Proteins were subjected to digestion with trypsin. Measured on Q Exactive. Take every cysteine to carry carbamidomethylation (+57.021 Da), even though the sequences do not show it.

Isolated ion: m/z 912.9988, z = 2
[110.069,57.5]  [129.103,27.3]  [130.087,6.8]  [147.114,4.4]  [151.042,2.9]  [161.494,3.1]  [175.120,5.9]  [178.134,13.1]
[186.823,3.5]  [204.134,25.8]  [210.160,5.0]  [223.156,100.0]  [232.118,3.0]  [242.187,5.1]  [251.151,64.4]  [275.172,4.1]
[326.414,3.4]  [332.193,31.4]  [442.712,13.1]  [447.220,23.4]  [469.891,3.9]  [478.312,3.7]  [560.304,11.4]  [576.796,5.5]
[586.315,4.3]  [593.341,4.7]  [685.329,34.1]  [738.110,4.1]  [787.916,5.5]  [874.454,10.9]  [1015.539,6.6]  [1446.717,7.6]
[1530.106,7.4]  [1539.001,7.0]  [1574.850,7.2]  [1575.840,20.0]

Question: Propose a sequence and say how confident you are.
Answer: HIKVDKDNTTIIDGAGK, probability 0.99

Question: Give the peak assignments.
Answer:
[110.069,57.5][Imm-H]  [129.103,27.3][y1-H2O+]  [130.087,6.8][y1-NH3+]  [147.114,4.4][y1+]  [151.042,2.9][?]  [161.494,3.1][?]  [175.120,5.9][?]  [178.134,13.1][?]
[186.823,3.5][?]  [204.134,25.8][y2+]  [210.160,5.0][?]  [223.156,100.0][a2+]  [232.118,3.0][?]  [242.187,5.1][int. IK]  [251.151,64.4][b2+]  [275.172,4.1][y3+]
[326.414,3.4][?]  [332.193,31.4][y4+]  [442.712,13.1][?]  [447.220,23.4][y5+]  [469.891,3.9][?]  [478.312,3.7][b4+]  [560.304,11.4][y6+]  [576.796,5.5][b10++]
[586.315,4.3][?]  [593.341,4.7][b5+]  [685.329,34.1][?]  [738.110,4.1][?]  [787.916,5.5][y15++]  [874.454,10.9][?]  [1015.539,6.6][?]  [1446.717,7.6][?]
[1530.106,7.4][?]  [1539.001,7.0][?]  [1574.850,7.2][y15+]  [1575.840,20.0][?]

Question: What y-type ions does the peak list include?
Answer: y1, y2, y3, y4, y5, y6 and y15.

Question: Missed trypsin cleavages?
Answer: 2; cleavage was missed after K3 and K6.

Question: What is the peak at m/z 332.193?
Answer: That peak, m/z 332.193, is y4+: the last 4 residues (GAGK), charge 1+.

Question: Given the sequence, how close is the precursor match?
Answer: m/z (calc) = 912.9943; error = +4.9 ppm.